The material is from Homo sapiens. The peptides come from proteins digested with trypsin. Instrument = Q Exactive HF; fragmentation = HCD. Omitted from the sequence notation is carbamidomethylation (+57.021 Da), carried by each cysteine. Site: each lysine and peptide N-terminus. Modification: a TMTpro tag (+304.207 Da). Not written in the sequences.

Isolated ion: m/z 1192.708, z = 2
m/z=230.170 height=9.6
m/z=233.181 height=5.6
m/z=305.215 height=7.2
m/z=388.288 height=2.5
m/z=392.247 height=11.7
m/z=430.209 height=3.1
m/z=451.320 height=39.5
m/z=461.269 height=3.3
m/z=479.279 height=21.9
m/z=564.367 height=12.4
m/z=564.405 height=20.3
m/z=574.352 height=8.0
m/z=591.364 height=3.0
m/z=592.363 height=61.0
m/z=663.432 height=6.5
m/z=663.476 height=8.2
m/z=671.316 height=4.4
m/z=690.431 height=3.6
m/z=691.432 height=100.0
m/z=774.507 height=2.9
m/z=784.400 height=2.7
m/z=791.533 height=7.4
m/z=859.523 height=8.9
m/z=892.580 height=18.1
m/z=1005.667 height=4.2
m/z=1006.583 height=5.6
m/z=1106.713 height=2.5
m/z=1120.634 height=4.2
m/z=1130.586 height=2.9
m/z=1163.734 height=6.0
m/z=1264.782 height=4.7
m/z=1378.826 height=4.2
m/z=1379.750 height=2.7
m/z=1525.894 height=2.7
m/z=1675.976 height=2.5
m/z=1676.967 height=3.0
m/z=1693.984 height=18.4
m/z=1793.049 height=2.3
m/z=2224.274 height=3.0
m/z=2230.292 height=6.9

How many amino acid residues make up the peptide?
The peptide is 17 residues long.

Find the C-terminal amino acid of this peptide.
Lysine [K].

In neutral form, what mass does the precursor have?
2383.401 Da, which is the difference m/z − 1.00728 multiplied by 2.

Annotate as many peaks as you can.
451.320 → y1 +K
564.405 → y2 +I
663.476 → y3 +V
791.533 → y4 +Q
892.580 → y5 +T
1005.667 → y6 +I
1106.713 → y7 +T
1163.734 → y8 +G
1264.782 → y9 +T
1378.826 → y10 +N
1525.894 → y11 +F
1693.984 → y13 +PA
1793.049 → y14 +V
392.247 → b1 +S
479.279 → b2 +S
592.363 → b3 +I
691.432 → b4 +V
859.523 → b6 +PA
1006.583 → b7 +F
1120.634 → b8 +N
1379.750 → b11 +TGT
774.507 → y4-NH3
1675.976 → y13-H2O
1676.967 → y13-NH3
461.269 → b2-H2O
574.352 → b3-H2O
564.367 → a3
430.209 → int(PAFN)
305.215 → intact tag

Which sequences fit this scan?
SSIVPAFNTGTITQVIK, near certain